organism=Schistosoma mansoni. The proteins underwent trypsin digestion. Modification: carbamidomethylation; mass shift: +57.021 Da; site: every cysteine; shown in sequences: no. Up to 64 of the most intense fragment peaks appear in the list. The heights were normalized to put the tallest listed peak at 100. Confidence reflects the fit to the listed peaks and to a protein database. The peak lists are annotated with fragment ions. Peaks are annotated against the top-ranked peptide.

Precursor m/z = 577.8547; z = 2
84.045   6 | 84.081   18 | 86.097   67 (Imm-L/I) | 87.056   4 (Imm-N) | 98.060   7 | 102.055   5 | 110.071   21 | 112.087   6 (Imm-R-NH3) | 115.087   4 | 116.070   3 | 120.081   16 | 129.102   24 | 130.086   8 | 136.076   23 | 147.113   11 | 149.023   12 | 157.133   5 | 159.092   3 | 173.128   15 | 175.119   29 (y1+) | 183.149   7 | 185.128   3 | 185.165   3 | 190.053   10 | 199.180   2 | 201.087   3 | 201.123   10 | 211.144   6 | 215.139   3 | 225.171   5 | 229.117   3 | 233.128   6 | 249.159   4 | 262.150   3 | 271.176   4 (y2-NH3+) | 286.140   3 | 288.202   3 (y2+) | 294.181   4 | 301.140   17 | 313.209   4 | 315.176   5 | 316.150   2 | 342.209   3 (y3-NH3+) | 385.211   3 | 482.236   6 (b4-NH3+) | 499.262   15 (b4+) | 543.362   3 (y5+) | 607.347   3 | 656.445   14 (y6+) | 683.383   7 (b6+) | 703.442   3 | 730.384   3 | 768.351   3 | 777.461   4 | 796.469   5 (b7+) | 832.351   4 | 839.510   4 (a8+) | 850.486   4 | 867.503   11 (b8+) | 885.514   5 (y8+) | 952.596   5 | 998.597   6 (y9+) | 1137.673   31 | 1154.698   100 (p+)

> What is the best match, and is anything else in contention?
RLNDIALAIR (99%)

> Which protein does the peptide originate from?
Cytochrome c oxidase subunit 5A, mitochondrial (A0A3Q0KPQ7), residues 90 to 99 (not unique: other genes encoding it, 1).

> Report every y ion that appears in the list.
y1, y2, y5, y6, y8 and y9.

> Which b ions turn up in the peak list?
b4, b6, b7 and b8.

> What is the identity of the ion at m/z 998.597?
Assignment for m/z 998.597: y9+, i.e. the last 9 residues (LNDIALAIR), charge 1+.